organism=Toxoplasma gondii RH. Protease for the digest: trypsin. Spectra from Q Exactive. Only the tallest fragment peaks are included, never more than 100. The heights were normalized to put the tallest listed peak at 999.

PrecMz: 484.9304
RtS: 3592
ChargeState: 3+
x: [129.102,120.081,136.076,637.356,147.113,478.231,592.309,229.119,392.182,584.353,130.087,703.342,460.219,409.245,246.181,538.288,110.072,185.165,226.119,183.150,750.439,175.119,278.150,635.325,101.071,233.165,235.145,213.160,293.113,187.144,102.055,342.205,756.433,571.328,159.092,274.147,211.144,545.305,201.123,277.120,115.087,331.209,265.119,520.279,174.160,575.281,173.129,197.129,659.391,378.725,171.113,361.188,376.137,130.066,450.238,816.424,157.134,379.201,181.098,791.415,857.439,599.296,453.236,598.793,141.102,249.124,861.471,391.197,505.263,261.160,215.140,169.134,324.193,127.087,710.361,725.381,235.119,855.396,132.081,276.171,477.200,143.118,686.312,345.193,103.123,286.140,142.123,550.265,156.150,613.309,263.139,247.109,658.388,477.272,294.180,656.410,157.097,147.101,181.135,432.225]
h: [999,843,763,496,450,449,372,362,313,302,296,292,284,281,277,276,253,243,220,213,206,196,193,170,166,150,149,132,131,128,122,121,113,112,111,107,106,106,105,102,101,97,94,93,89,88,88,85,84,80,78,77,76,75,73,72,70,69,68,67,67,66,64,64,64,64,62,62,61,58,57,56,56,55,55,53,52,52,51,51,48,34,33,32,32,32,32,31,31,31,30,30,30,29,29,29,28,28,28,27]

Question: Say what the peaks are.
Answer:
ion	m/z
y1	147.11
y2	246.18
y3	409.25
y4	538.29
y5	637.36
y6	750.44
b2	276.17
b3	391.20
b4	478.23
b5	575.28
b6	703.34
b7	816.42
y1-H2O	129.10
y1-NH3	130.09
y4-H2O	520.28
y7-NH3	861.47
b4-H2O	460.22
b6-NH3	686.31
a4	450.24
internal IVE-H2O	324.19
internal IVE	342.21
internal VEY	392.18
internal IVEY	505.26
imm Q	101.07
imm E	102.06
imm F	120.08
imm Y	136.08

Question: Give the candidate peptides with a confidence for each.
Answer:
1. KFDSPQIVEYVK (0.99)

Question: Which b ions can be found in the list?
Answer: b2, b3, b4, b5, b6 and b7.

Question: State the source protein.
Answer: glycine--tRNA ligase (BN1205_077460, B9QBW5), residues 524 to 535.